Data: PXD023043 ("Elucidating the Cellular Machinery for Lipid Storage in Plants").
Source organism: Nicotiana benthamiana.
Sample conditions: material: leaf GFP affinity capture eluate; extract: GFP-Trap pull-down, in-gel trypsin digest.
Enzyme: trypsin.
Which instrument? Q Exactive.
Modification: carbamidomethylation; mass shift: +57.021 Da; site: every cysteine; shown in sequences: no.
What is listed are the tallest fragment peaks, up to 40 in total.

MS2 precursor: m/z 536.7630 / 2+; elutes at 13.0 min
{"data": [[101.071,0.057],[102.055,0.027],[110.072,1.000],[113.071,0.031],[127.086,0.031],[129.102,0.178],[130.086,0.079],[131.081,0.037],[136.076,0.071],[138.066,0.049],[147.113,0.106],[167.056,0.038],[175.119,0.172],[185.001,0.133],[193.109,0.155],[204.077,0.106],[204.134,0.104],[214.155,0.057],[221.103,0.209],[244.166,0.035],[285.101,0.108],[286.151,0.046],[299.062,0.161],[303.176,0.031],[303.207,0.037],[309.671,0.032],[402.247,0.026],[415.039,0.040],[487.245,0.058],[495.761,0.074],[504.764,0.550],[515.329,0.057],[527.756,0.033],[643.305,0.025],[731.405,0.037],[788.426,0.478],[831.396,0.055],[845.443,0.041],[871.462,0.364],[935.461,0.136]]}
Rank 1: HM(+15.99)GSELVQR, probability 99%
PTMs: oxidation on M2 | Elemental formula: C43H73N15O15S | Calculated monoisotopic mass: 1071.5131 Da | Explained intensity: 66% | Backbone bonds with an ion: 7 of 8 | Observed mass: 1071.511 Da | Order not fixed by the main ion series: S4-E5
Peak annotations: 101.071 -> Imm-Q, 102.055 -> Imm-E, 110.072 -> Imm-H, 175.119 -> y1, 221.103 -> b2-64, 285.101 -> b2, 286.151 -> y2-17, 303.176 -> y2, 402.247 -> y3, 504.764 -> precursor-64^2, 515.329 -> y4, 527.756 -> precursor-18^2, 731.405 -> y6, 788.426 -> y7, 871.462 -> y8-64, 935.461 -> y8